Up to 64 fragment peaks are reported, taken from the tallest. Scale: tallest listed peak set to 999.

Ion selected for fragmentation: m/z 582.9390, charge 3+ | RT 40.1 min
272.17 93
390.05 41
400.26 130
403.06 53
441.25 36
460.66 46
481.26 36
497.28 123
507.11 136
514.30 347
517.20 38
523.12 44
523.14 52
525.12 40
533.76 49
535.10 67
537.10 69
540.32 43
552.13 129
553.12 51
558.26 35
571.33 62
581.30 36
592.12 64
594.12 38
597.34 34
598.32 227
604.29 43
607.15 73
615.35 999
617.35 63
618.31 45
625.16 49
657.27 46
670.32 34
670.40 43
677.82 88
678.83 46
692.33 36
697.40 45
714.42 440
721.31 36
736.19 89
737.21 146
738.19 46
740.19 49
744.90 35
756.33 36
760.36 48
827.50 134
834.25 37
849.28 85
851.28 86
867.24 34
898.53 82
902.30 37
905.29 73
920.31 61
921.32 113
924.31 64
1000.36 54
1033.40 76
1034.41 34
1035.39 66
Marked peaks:
497.28: y4-18
598.32: y10-18(2+)
697.40: y6-17
714.42: y6
827.50: y7
902.30: b8-18
920.31: b8
1033.40: b9
Match: DMADTPC(cam)ELAKRDPK
Match confidence: weak
Neutral mass: 1745.795 Da

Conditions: Sample details: organism: Macaca fascicularis; material: sperm. The sample was digested using trypsin. Instrument used: timsTOF Pro.